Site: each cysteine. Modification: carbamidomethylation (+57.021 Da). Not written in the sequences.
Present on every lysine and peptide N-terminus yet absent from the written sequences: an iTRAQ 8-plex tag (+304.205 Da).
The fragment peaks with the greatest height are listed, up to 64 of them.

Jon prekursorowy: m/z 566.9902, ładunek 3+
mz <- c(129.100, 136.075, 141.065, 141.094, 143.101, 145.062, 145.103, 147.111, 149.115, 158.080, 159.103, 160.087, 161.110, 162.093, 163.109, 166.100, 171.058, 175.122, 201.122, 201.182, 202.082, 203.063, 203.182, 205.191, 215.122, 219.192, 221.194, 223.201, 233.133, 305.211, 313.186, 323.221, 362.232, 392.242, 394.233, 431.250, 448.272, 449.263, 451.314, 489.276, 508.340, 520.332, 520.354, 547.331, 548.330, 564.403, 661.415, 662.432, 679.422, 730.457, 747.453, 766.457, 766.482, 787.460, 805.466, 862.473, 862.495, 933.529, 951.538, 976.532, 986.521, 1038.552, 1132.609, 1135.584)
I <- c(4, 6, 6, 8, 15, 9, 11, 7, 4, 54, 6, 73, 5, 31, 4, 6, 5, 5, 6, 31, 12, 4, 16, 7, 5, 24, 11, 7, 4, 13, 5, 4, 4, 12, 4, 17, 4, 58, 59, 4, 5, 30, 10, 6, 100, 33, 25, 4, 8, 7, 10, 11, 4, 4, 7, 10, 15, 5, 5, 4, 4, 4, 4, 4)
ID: SGVISGGASDLK - 90%
Modifications: only the fixed ones | Theoretical neutral mass: 1697.9773 Da | Error: -16.8 ppm | Explained intensity: 50% | Source protein: Structural maintenance of chromosomes protein 1A (Smc1a, Q9CU62) | Protein positions: 649-660 | Organism: Mus musculus | Observed mass: 1697.949 Da
Ions assigned:
* 548.330 = b3
* 451.314 = y1
* 449.263 = b2
* 564.403 = y2
* 520.332 = a3
* 661.415 = b4
* 431.250 = b2-18
* 862.495 = b7
* 305.211 = whole tag
* 202.082 = internal SGG
* 392.242 = b1
* 766.457 = y4
* 145.062 = internal SG
* 679.422 = y3
* 805.466 = b6
* 201.122 = internal IS
* 933.529 = b8
* 951.538 = y7
* 1135.584 = b10
* 203.063 = internal SD
* 787.460 = b6-18
* 1038.552 = y8

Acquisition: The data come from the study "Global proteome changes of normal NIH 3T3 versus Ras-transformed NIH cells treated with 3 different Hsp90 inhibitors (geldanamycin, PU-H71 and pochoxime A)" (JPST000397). Sample: Mus musculus. Experimental condition: material: cultured fibroblast cells; time: 24 h treatment; medium: DMEM with 10% fetal bovine serum; mixed in run: normal NIH-3T3 and Ras-transformed NIH-3T3 cells treated with vehicle (DMSO), geldanamycin, PU-H71 or pochoxime A. Peptides were generated by digestion with trypsin. The instrument was TripleTOF 5600.